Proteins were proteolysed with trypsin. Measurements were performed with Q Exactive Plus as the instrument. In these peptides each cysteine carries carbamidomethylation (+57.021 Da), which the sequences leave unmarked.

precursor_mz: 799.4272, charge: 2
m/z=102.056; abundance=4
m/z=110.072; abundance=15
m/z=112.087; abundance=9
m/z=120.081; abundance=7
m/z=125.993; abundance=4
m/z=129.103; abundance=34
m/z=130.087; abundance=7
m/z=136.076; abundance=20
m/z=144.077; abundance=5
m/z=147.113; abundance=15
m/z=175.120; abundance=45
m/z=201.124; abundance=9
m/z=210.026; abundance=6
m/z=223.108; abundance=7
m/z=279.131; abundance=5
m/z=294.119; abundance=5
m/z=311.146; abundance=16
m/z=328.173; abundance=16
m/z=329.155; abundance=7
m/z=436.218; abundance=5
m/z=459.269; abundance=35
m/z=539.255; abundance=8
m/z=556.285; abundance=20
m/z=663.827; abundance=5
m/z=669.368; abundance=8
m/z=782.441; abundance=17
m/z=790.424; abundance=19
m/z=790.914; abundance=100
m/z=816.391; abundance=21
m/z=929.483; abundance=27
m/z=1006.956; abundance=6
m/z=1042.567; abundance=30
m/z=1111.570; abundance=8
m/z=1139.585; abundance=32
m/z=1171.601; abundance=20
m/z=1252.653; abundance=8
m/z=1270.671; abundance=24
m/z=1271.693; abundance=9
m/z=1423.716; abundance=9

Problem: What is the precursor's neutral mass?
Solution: The m/z less the proton mass (1.00728), all multiplied by 2, is 1596.840 Da.

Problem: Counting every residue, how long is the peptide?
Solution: 14 residues.

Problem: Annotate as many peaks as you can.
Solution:
ion	m/z
imm. E	102.056
imm. R-NH3	112.087
a2	144.077
y1	175.120
b3-NH3	311.146
b3	328.173
y3-NH3	329.155
y4	459.269
b5-NH3	539.255
b5	556.285
b6	669.368
b7	782.441
parent-H2O++	790.424
parent-NH3++	790.914
y7	816.391
y8	929.483
y9	1042.567
b10	1139.585
y10	1171.601
b11	1252.653
y11	1270.671
b13	1423.716

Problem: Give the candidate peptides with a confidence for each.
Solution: NGRVEILNNELGNR
Est. probability: 99%

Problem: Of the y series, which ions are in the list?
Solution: y1, y4, y7, y8, y9, y10 and y11.